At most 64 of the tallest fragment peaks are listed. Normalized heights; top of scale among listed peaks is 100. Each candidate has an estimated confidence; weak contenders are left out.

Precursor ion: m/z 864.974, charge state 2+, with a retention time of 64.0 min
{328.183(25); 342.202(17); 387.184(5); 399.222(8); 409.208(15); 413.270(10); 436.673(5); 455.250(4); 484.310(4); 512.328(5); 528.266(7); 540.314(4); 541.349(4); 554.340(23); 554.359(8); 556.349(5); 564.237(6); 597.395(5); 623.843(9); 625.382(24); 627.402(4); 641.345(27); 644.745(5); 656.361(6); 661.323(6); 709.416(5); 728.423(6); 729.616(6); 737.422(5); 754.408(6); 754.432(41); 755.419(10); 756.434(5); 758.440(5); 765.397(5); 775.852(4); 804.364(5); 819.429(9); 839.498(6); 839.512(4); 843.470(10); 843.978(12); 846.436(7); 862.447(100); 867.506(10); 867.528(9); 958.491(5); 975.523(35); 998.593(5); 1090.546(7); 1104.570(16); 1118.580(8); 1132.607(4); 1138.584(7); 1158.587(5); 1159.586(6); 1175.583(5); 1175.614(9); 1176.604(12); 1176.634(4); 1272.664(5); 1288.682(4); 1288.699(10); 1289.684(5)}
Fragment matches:
LDV internal	328.183
b3+	342.202
DVLA internal	399.222
b5+	554.359
a6+	597.395
b6+	625.382
b7+	754.432
y6+	765.397
y7+	862.447
b8+	867.528
y8+	975.523
y9+	1104.570
y10-NH3+	1158.587
y10-NH3+ isotope	1159.586
y10+	1175.614
y11+	1288.699
Ranked matches:
#1 ILDVLAEIPK[Carbamyl]NAAYR	strong, 85%
Calculated mass: 1727.9570 Da
Explained intensity: 49%
Cleavages seen: 7 of 14
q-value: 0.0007

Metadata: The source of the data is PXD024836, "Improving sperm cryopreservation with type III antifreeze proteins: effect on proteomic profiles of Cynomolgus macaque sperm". Conditions of this sample: organism: Macaca fascicularis; material: sperm. Protease: trypsin. The instrument used was timsTOF Pro.